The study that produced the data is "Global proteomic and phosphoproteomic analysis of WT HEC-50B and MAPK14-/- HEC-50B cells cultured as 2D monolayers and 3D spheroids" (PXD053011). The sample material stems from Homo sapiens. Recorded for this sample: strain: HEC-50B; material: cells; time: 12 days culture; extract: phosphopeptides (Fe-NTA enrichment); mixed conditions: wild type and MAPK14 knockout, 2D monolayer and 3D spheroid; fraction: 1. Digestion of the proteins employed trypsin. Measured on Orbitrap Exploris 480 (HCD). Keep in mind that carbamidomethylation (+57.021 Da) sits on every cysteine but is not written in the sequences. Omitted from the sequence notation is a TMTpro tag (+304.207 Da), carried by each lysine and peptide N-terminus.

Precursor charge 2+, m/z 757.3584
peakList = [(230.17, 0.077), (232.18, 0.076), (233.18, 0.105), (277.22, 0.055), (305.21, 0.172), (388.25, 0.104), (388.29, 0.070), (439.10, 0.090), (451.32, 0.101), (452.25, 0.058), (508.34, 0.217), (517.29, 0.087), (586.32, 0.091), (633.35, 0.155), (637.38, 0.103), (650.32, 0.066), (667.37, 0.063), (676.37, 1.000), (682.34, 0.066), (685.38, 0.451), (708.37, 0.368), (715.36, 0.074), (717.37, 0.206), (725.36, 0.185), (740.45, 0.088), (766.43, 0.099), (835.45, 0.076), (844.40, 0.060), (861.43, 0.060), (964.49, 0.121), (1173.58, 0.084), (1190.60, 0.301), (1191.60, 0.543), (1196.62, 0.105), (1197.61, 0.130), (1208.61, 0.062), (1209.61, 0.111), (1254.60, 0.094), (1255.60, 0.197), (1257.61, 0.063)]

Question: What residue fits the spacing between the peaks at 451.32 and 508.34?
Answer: A residue mass of 57.02, that of glycine (G), matches the observed gap of 57.02.

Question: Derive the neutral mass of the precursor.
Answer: Result 1512.702 Da; calc: (m/z − 1.00728) × 2.

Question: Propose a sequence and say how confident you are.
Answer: M[Oxidation]ES[Phospho]EEGK
Reliability: confident, 99%

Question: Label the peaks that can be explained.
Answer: 451.32 (y1), 508.34 (y2), 637.38 (y3), 766.43 (y4), 452.25 (b1), 835.45 (y5-H3PO4), 964.49 (y6-H3PO4), 517.29 (b2-CH4SO), 650.32 (b3-H3PO4), 708.37 (precursor-H3PO4^2), 725.36 (precursor-CH4SO^2), 305.21 (intact tag)

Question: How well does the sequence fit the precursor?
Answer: The calculated m/z is 757.3587, so the error is -0.4 ppm.